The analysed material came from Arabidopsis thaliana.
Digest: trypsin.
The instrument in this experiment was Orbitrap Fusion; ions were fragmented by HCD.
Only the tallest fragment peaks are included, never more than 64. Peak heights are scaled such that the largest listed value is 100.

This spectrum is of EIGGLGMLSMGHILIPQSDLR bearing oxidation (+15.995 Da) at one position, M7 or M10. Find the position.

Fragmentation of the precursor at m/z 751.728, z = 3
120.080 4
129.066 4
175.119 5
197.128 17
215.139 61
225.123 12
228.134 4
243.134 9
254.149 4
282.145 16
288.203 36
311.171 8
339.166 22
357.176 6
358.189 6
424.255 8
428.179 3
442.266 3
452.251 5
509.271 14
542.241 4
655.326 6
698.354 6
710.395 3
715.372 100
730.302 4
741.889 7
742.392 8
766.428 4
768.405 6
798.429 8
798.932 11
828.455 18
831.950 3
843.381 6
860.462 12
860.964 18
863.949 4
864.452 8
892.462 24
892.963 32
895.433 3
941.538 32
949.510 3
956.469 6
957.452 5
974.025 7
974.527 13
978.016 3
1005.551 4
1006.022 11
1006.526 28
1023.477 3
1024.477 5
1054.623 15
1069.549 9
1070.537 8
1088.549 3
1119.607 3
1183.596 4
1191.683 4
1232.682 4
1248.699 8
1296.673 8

It sits on M10: EIGGLGMLSM(ox)GHILIPQSDLR. Placement on M10 fits y13^2+ at 741.889 and y14^2+ at 798.429; placement on M7 does not.

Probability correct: 0.99
Matched peaks:
ion	m/z
y1	175.119
y2	288.203
y6	715.372
y6^2+	358.189
y7	828.455
y8	941.538
y9	1054.623
y10	1191.683
y11	1248.699
y13^2+	741.889
y14^2+	798.429
y15^2+	863.949
y16^2+	892.462
y19^2+	1006.022
b2	243.134
b4	357.176
y14-CH4SO^2+	766.428
y15-CH4SO^2+	831.950
y16-CH4SO^2+	860.462
y19-CH4SO^2+	974.025
b2-H2O	225.123
b3-H2O	282.145
b4-H2O	339.166
b5-H2O	452.251
b6-H2O	509.271
a2	215.139
IGG internal	228.134
PQSD internal	428.179
y13^2+ isotope	742.392
y14^2+ isotope	798.932
y16-CH4SO^2+ isotope	860.964
y15^2+ isotope	864.452
y16^2+ isotope	892.963
y19-CH4SO^2+ isotope	974.527